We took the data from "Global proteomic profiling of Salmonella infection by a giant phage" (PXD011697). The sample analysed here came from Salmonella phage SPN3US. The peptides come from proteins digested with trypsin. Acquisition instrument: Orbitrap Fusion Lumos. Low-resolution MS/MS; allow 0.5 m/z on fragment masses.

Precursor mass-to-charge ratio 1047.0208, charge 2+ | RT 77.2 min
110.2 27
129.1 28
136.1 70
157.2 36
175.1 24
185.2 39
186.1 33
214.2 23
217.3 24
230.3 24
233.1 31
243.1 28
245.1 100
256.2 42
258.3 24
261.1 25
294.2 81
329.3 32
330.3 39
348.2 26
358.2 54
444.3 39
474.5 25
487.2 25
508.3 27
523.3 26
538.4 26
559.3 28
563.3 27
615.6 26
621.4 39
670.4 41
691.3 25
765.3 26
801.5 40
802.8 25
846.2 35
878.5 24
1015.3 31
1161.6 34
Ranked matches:
1. DEIEGSGILSKDDIIDVM[Oxidation]K: 0.90
Modified residues: oxidation on M18; Molecular formula: C88H149N21O35S; Precursor error: +1.2 ppm; Explained intensity: 34%; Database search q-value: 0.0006; Neutral mass: 2092.027 Da; Order not fixed by the main ion series: D1-E2, G5-I8, L9-I14, D16-V17, M18-K19
What each peak is:
129.1	y1-H2O
245.1	b2
294.2	y2
330.3	a3
358.2	b3
487.2	b4
508.3	y4
621.4	y5
670.4	b7-H2O
801.5	b8